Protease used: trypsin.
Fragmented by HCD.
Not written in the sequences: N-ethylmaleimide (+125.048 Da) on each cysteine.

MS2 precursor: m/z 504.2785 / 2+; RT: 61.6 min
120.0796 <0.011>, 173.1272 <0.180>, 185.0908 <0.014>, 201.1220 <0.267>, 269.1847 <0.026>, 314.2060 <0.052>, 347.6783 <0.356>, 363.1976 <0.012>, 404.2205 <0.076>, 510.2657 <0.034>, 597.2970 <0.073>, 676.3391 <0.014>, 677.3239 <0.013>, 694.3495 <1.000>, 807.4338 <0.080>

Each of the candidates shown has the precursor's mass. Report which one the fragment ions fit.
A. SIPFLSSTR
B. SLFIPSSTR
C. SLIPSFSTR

Pick C, SLIPSFSTR.

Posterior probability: 99%
Labelled peaks: y3 363.1976, y4 510.2657, y5 597.2970, y6 694.3495, y6(2+) 347.6783, y7 807.4338, y7(2+) 404.2205, b2 201.1220, b3 314.2060, y6-H2O 676.3391, y6-NH3 677.3239, a2 173.1272, PS internal 185.0908, F immonium 120.0796